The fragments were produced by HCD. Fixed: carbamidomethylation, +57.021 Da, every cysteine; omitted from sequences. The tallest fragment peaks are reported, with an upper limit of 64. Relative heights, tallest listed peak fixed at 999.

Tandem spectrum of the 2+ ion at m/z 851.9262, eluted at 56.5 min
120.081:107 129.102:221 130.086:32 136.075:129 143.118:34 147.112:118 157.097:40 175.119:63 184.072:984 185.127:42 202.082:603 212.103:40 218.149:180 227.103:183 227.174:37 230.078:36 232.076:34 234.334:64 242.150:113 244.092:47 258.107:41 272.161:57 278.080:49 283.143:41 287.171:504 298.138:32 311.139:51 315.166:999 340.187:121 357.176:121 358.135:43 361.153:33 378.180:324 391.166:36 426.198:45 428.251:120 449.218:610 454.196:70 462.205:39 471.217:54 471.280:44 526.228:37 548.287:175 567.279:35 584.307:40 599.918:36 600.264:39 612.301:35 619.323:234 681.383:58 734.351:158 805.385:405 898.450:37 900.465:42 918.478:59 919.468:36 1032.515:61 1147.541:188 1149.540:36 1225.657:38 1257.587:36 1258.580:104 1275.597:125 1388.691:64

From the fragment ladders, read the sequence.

The precursor sits at m/z 851.9262 with charge 2+, so the neutral mass is 1701.838 Da.

Reading the y ions from the C-terminus, with water plus a proton (19.018) as the start:
y1 147.112: +128.094 = K
y2 218.149: +71.037 = A
y3 378.180: +160.031 = C(+57.02)
y4 449.218: +71.038 = A
y5 548.287: +99.069 = V
y6 619.323: +71.036 = A
y7 734.351: +115.028 = D
y8 805.385: +71.034 = A
y9 918.478: +113.093 = L/I
y10 1032.515: +114.037 = N
y11 1147.541: +115.026 = D
y12 1275.597: +128.056 = Q
y13 1388.691: +113.094 = L/I
Delta (MH+ - last y): 314.15 = perhaps Q + W (order unknown)

From the N-terminus, the b series, with one proton (1.007) as its origin:
b2 202.082: +201.075 = perhaps N + S (order unknown)
b3 315.166: +113.084 = L/I
b4 428.251: +113.085 = L/I

These singly charged ions give only part of the sequence: <201.075>LLQDNLADAVACAK. I and L are not distinguished.

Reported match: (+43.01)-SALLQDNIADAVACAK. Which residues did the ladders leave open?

Gap 201.075 -> (+43.01)-SA (201.075)
Total: 1701.836 Da calculated, 1701.838 Da from the precursor.

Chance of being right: 99%
Explained peaks:
315.166 b3
184.072 b2-H2O
449.218 y4
202.082 b2
287.171 a3
805.385 y8
378.180 y3
619.323 y6
129.102 y1-H2O
1147.541 y11
218.149 y2
548.287 y5
734.351 y7
1275.597 y12
357.176 int. LQD
428.251 b4
147.112 y1
242.150 int. LQ
1258.580 y12-NH3
1388.691 y13
1032.515 y10
918.478 y9
471.217 int. LQDN
244.092 int. QD
358.135 int. QDN
900.465 y9-H2O
185.127 int. AL
258.107 int. ADA
227.174 int. LL
1257.587 y12-H2O
230.078 int. DN
232.076 int. AC
361.153 y3-NH3
130.086 y1-NH3